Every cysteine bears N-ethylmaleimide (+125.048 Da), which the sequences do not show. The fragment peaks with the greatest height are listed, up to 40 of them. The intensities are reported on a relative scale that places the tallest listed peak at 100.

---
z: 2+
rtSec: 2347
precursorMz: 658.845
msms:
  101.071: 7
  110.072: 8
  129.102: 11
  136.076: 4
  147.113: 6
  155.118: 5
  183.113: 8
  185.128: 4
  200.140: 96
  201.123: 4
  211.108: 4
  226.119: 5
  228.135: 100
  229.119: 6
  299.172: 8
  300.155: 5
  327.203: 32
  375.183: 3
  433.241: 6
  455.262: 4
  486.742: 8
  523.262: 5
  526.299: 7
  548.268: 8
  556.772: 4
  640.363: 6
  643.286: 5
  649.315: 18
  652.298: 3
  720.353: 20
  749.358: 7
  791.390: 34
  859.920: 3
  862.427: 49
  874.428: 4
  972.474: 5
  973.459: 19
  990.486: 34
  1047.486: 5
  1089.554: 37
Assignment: NIVQAAATDNTAK - firm, 99%
Modifications: none; Formula: C54H93N17O21; Calculated mass: 1315.6732 Da; Explained intensity: 85%; Cleavages seen: 9 of 12; Organism: Drosophila melanogaster
Peaks accounted for:
147.113,y1+
433.241,y4+
548.268,y5+
649.315,y6+
720.353,y7+
791.390,y8+
862.427,y9+
990.486,y10+
1089.554,y11+
228.135,b2+
327.203,b3+
455.262,b4+
526.299,b5+
129.102,y1-H2O+
201.123,y2-NH3+
972.474,y10-H2O+
973.459,y10-NH3+
486.742,y10-H2O++
211.108,b2-NH3+
200.140,a2+
299.172,internal VQA
101.071,immonium Q

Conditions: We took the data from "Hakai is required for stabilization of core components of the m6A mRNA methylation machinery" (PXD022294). The sample was sourced from Drosophila melanogaster. The sample: strain: S2R+; material: cells; silac mix: Hakai knockdown (heavy) vs lacZ control knockdown (light), forward. Proteolysis was carried out with trypsin. Acquired on Q Exactive Plus with HCD.